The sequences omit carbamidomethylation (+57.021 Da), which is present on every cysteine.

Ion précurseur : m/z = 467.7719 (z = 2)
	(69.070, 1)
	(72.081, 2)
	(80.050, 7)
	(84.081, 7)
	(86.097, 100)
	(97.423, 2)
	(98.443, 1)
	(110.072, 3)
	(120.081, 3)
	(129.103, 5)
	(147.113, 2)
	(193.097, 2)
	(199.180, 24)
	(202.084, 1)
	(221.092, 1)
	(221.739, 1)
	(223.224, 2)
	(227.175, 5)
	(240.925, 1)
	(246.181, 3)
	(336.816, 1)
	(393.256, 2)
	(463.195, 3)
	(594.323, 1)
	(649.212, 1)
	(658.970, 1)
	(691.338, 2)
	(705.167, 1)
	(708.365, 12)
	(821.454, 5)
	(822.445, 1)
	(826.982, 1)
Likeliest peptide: ILNSNFVK (99%)
Modifications: none
Molecular formula: C43H71N11O12
Explained intensity: 85%
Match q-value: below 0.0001
Neutral mass: 933.529 Da
Order not fixed by the main ion series: S4-F6
Marked peaks:
	(69.070, 1) [?]
	(72.081, 2) [V immonium]
	(80.050, 7) [?]
	(84.081, 7) [K-NH3 immonium]
	(86.097, 100) [L/I immonium]
	(97.423, 2) [?]
	(98.443, 1) [?]
	(110.072, 3) [?]
	(120.081, 3) [F immonium]
	(129.103, 5) [y_1-H2O]
	(147.113, 2) [y_1]
	(193.097, 2) [?]
	(199.180, 24) [a_2]
	(202.084, 1) [int(NS)]
	(221.092, 1) [?]
	(221.739, 1) [?]
	(223.224, 2) [?]
	(227.175, 5) [b_2]
	(240.925, 1) [?]
	(246.181, 3) [y_2]
	(336.816, 1) [?]
	(393.256, 2) [?]
	(463.195, 3) [int(NSNF)]
	(594.323, 1) [y_5]
	(649.212, 1) [?]
	(658.970, 1) [?]
	(691.338, 2) [y_6-NH3]
	(705.167, 1) [?]
	(708.365, 12) [y_6]
	(821.454, 5) [y_7]
	(822.445, 1) [?]
	(826.982, 1) [?]

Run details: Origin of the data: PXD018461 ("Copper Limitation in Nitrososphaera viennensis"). The analysed material came from Nitrososphaera viennensis EN76. Experimental condition: strain: EN76; material: cells; treatment: copper limitation (TETA chelator); time: 13 days; extract: TRIzol protein extract. enzyme=trypsin. Mass spectrometer: Q Exactive Plus. These are deconvoluted peaks, so an ion of higher charge, the precursor included, can appear at its 1+ m/z.